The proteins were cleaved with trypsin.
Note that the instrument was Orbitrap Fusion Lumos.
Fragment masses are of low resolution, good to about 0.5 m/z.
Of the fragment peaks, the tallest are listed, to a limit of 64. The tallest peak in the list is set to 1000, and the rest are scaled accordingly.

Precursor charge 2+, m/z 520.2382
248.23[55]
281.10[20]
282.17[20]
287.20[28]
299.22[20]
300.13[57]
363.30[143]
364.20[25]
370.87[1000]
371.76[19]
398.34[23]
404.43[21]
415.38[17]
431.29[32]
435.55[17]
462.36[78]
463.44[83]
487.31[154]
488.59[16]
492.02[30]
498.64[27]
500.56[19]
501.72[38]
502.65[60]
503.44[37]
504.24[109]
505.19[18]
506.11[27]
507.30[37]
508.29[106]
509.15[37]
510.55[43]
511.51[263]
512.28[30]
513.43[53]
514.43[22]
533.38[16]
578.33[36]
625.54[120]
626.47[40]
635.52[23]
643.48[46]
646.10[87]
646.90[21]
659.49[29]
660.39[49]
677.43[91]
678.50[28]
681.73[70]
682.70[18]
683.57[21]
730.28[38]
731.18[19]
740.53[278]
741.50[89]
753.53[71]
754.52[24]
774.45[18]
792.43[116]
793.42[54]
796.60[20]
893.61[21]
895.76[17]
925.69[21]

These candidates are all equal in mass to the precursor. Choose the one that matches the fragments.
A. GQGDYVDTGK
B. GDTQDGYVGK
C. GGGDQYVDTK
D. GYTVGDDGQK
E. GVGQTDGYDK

C; GGGDQYVDTK. The number of matched b and y ions is 3 for A, 2 for B, 14 for C, 2 for D and 3 for E.

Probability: 99%
Assignments: 248.23 -> y2, 287.20 -> b4, 363.30 -> y3, 364.20 -> y3 isotope, 462.36 -> y4, 463.44 -> y8++, 511.51 -> parent-H2O++, 578.33 -> b6, 625.54 -> y5, 626.47 -> y5 isotope, 660.39 -> b7-NH3, 677.43 -> b7, 678.50 -> b7 isotope, 753.53 -> y6, 754.52 -> y6 isotope, 774.45 -> b8-H2O, 792.43 -> b8, 793.42 -> b8 isotope, 893.61 -> b9